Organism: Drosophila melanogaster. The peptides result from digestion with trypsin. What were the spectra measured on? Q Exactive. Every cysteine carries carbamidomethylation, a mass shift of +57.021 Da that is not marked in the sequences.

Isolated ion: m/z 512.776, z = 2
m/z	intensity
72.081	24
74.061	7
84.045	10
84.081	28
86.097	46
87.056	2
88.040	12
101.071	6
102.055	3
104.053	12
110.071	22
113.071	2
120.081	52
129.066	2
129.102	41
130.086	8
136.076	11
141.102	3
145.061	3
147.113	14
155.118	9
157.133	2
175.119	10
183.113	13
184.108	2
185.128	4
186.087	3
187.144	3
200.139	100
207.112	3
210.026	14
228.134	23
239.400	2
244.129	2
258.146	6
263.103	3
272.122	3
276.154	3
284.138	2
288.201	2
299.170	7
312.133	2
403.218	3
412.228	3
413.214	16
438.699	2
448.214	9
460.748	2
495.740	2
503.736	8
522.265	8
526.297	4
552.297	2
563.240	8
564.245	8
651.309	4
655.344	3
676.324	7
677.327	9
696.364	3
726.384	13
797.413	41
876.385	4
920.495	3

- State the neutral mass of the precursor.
  It comes to 1023.537 Da, via (m/z − 1.00728) × 2.

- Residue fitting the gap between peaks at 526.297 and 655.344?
  The residue mass of glutamate (E) is 129.043, which matches the gap of 129.047.

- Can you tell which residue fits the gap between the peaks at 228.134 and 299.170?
  The two peaks differ by 71.036; this matches alanine (A), residue mass 71.037.

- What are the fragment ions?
  y1 147.113, y2 276.154, y3 413.214, y4 526.297, y5 655.344, y6 726.384, y7 797.413, b2 228.134, b3 299.170, y1-H2O 129.102, y1-NH3 130.086, y2-H2O 258.146, a1 87.056, a2 200.139, internal-IA-CO 157.133, internal-IA 185.128, internal-AAE 272.122, imm. E-H2O 84.045, imm. K-NH3 84.081, imm. L/I 86.097, imm. E 102.055, imm. H 110.071

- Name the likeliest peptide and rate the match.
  {"NIAAEIHEK": "99%"}